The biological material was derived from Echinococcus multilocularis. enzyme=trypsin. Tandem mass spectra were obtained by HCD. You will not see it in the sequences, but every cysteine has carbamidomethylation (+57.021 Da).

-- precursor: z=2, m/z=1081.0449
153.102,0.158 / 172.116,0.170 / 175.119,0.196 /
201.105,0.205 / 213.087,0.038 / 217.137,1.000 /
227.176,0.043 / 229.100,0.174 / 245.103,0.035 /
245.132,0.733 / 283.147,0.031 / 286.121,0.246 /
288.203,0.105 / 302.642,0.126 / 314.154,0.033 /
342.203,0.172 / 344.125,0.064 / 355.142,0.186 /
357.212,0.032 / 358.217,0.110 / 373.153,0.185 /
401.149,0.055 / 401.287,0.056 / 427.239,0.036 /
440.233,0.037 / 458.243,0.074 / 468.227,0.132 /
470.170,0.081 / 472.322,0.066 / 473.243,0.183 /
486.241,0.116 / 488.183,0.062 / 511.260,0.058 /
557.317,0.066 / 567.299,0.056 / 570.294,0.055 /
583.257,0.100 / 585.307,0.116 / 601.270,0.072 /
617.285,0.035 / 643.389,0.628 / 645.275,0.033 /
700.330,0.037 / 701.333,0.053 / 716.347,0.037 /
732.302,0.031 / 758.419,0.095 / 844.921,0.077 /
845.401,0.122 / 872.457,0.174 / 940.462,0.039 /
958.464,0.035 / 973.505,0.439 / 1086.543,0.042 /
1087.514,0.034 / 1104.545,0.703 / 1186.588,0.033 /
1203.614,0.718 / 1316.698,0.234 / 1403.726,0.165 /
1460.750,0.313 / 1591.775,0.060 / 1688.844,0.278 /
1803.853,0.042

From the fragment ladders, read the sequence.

The precursor's neutral mass is 2160.075 Da, given m/z 1081.0449 and charge 2+.

y ladder (C-terminus first), start = water + proton (19.018):
y1 175.119: +156.101 = R
y2 288.203: +113.084 = L/I
y3 401.287: +113.084 = L/I
y4 472.322: +71.035 = A
y6 643.389: +171.067 = perhaps G + N (order unknown)
y7 758.419: +115.030 = D
y8 872.457: +114.038 = N
y9 973.505: +101.048 = T
y10 1104.545: +131.040 = M
y11 1203.614: +99.069 = V
y12 1316.698: +113.084 = L/I
y13 1403.726: +87.028 = S
y14 1460.750: +57.024 = G
y15 1591.775: +131.025 = M
y16 1688.844: +97.069 = P
y17 1803.853: +115.009 = D
From the end of the y ladder to the whole peptide (MH+): 357.23 = an unassigned stretch

b ladder (N-terminus first), start = proton (1.007):
b2 245.132: +244.125 = perhaps F + P, or L/I + M (order unknown)
b3 358.217: +113.085 = L/I
b4 473.243: +115.026 = D
b5 570.294: +97.051 = P
b6 701.333: +131.039 = M
b? 958.464: +257.131 = perhaps A + W, or E + K, or R + T (order unknown)

Reading, N- to C-terminus: (244.125 Da)LDPMGSLVMTND(171.067 Da)ALLR (unresolved stretches are given as masses). Leu and Ile weigh the same, so both are written L.

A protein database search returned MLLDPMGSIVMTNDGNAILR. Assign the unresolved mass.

The gap of 244.125 is ML, calculated 244.125.
The gap of 171.067 is GN, calculated 171.064.
The whole peptide comes to 2160.074 Da, against 2160.075 measured.

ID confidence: 0.99
Interpreted peaks: {"y1": 175.12, "int(PM-CO)": 201.11, "int(DP)": 213.09, "a2": 217.14, "int(LL)": 227.18, "int(PM)": 229.10, "b2": 245.13, "int(PMG)": 286.12, "y2": 288.20, "int(LLD)": 342.20, "int(DPM)": 344.13, "int(GSIV)": 357.21, "b3": 358.22, "int(PMGS)": 373.15, "int(DPMG)": 401.15, "y3": 401.29, "y4": 472.32, "b4": 473.24, "int(PMGSI)": 486.24, "b5": 570.29, "int(PMGSIV)": 585.31, "y6": 643.39, "b6": 701.33, "y7": 758.42, "y16²⁺": 844.92, "y8": 872.46, "b9-H2O": 940.46, "b9": 958.46, "y9": 973.51, "y10-H2O": 1086.54, "y10-NH3": 1087.51, "y10": 1104.55, "y11-NH3": 1186.59, "y11": 1203.61, "y12": 1316.70, "y13": 1403.73, "y14": 1460.75, "y15": 1591.78, "y16": 1688.84, "y17": 1803.85}